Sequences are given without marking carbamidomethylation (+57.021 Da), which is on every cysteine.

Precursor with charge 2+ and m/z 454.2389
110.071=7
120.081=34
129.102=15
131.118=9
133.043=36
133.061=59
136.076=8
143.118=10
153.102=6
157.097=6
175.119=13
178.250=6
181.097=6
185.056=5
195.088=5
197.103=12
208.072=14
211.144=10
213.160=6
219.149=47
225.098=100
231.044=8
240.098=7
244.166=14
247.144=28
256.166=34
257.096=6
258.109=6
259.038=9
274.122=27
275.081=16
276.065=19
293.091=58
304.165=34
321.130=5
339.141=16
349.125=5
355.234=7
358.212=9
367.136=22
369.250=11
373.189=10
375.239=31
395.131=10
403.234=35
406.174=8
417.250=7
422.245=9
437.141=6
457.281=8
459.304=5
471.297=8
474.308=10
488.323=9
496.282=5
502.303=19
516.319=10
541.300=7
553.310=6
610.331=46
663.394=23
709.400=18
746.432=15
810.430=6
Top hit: FVGVVLCN
Posterior probability: 0.99
Mods: only the fixed ones
Molecular formula: C41H66N10O11S
Calculated mass: 906.4633 Da
Backbone bonds with an ion: 6 of 7
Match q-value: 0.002
Organism: Homo sapiens
Cleavage: one end was not made by the enzyme
Annotation:
110.071=7 = ?
120.081=34 = F immonium
129.102=15 = ?
131.118=9 = ?
133.043=36 = C(cam) immonium
133.061=59 = y1
136.076=8 = ?
143.118=10 = ?
153.102=6 = ?
157.097=6 = ?
175.119=13 = ?
178.250=6 = ?
181.097=6 = ?
185.056=5 = ?
195.088=5 = ?
197.103=12 = ?
208.072=14 = ?
211.144=10 = ?
213.160=6 = ?
219.149=47 = a2
225.098=100 = ?
231.044=8 = ?
240.098=7 = ?
244.166=14 = ?
247.144=28 = b2
256.166=34 = int VGV
257.096=6 = ?
258.109=6 = ?
259.038=9 = ?
274.122=27 = ?
275.081=16 = y2-18
276.065=19 = y2-17
293.091=58 = y2
304.165=34 = b3
321.130=5 = ?
339.141=16 = ?
349.125=5 = ?
355.234=7 = int VGVV
358.212=9 = ?
367.136=22 = ?
369.250=11 = int GVVL
373.189=10 = int VLC
375.239=31 = a4
395.131=10 = ?
403.234=35 = b4
406.174=8 = y3
417.250=7 = ?
422.245=9 = ?
437.141=6 = ?
457.281=8 = ?
459.304=5 = ?
471.297=8 = ?
474.308=10 = a5
488.323=9 = ?
496.282=5 = ?
502.303=19 = b5
516.319=10 = ?
541.300=7 = ?
553.310=6 = ?
610.331=46 = ?
663.394=23 = ?
709.400=18 = ?
746.432=15 = ?
810.430=6 = ?

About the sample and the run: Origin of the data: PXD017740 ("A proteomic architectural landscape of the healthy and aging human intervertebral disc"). The analysed material came from Homo sapiens. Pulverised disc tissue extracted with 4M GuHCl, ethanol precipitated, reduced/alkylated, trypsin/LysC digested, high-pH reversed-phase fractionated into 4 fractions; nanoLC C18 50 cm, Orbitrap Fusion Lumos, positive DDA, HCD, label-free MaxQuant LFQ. The sample: material: intervertebral disc; extract: 4M guanidine hydrochloride extract, tryptic peptides; fraction: high pH reversed-phase fraction 2. Proteins were cut into peptides with trypsin. The instrument in this experiment was Orbitrap Fusion Lumos; ions were fragmented by HCD.